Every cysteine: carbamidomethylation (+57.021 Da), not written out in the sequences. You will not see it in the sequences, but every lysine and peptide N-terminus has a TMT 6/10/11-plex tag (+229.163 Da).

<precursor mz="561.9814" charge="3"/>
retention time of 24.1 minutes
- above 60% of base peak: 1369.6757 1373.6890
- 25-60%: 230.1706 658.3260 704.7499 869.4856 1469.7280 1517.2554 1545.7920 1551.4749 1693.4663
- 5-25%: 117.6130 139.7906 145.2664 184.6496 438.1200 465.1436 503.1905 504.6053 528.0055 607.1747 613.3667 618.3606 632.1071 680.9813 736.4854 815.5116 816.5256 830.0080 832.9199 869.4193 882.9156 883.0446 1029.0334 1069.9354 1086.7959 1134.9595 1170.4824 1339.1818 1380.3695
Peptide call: GGKNPNPGNNTR [0.60]
Assigned peaks:
m/z 230.1706: intact tag
m/z 658.3260: y(6)
m/z 815.5116: b(4)
m/z 869.4193: y(8)

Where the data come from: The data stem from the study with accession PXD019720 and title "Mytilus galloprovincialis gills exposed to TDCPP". Sampled organism(s): Mytilus galloprovincialis. Proteins were digested with trypsin. MS/MS acquired on LTQ Orbitrap Elite.